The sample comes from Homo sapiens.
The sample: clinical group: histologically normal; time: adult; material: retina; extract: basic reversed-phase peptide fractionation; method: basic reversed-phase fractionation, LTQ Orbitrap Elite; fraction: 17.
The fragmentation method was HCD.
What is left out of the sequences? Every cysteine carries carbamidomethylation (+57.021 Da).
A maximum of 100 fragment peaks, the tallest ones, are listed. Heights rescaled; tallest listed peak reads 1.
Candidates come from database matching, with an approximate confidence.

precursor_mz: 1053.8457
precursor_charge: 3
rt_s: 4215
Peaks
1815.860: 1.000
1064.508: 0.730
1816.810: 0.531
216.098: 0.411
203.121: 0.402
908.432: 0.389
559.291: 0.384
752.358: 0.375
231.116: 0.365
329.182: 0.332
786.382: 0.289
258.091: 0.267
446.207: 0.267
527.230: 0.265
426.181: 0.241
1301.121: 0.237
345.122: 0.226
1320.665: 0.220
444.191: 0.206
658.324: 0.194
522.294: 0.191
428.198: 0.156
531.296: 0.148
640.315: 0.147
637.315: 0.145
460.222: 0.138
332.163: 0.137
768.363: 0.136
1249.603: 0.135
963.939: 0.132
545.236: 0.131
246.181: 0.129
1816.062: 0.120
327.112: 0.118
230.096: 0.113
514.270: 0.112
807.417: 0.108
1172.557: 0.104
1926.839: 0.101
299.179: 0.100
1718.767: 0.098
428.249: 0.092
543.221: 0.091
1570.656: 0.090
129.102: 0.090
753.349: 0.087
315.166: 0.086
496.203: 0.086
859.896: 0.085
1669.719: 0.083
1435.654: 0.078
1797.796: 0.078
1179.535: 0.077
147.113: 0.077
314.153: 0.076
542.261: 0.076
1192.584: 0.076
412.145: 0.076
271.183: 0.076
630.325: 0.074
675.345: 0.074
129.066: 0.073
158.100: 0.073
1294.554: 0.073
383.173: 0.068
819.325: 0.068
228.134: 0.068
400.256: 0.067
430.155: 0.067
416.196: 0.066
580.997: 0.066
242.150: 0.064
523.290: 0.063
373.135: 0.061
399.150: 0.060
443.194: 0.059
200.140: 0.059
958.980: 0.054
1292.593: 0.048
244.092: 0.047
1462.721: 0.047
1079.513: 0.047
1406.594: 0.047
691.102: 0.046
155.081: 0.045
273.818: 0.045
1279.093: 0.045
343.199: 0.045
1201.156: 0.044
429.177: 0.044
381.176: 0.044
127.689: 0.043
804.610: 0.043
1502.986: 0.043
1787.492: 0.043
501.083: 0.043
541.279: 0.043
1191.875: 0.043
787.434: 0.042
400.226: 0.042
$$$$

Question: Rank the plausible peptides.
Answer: MVTNLPCSVTLQPGPEDAGKPCGIDFEVK, probability 99%

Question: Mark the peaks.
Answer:
ion	m/z
internal AG	129.066
y1-H2O	129.102
y1	147.113
internal PG	155.081
internal NL-CO	200.140
a2	203.121
internal TN	216.098
internal NL	228.134
internal PC-CO	230.096
b2	231.116
internal LQ	242.150
internal DAG	244.092
y2	246.181
internal PC	258.091
b3-H2O	314.153
internal VTN	315.166
internal PCS-H2O	327.112
internal TNL	329.182
b3	332.163
internal TLQ	343.199
internal PCS	345.122
internal EDAG	373.135
internal PGPE	381.176
internal GPED	399.150
b4-H2O	428.198
internal VTNL	428.249
b4-NH3	429.177
internal PCSV	444.191
b4	446.207
internal PGPED	496.203
y4	522.294
a5	531.296
b5-H2O	541.279
b5-NH3	542.261
internal PCGID	543.221
internal PCSVT	545.236
b5	559.291
y5	637.315
internal PCSVTL	658.324
y7	807.417
y16^2	859.896
y17^2	908.432
y18-NH3^2	963.939
y9	1064.508
y20^2	1079.513
y24-NH3^2	1292.593
y24^2	1301.121
y12	1320.665
y17	1815.860